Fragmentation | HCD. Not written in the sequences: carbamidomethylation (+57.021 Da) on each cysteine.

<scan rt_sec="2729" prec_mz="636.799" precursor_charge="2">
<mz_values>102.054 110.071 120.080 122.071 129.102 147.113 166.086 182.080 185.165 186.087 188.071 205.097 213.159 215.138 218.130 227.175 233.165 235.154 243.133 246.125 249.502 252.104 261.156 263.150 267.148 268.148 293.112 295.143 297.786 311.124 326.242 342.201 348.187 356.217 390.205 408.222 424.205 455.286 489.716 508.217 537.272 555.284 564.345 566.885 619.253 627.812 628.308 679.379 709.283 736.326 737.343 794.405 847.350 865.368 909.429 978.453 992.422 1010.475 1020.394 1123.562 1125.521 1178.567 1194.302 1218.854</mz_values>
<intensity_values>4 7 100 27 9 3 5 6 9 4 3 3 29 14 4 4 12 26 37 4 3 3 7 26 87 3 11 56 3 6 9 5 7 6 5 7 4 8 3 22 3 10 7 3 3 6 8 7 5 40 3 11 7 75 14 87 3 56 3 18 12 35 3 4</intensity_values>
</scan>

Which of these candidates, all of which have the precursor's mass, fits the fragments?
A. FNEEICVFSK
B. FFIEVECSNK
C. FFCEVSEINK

Select B (FFIEVECSNK). b and y ions matched to peaks: 2 for A, 11 for B and 5 for C.

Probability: 0.99
Interpreted peaks:
imm. E 102.05
imm. F 120.08
y1-H2O 129.10
y1 147.11
internal IE-CO 215.14
internal IE 243.13
y2 261.16
a2 267.15
b2 295.14
internal IEV 342.20
y3 348.19
b3 408.22
y4 508.22
b4 537.27
y5-H2O 619.25
y6 736.33
y7 865.37
y8 978.45
y9 1125.52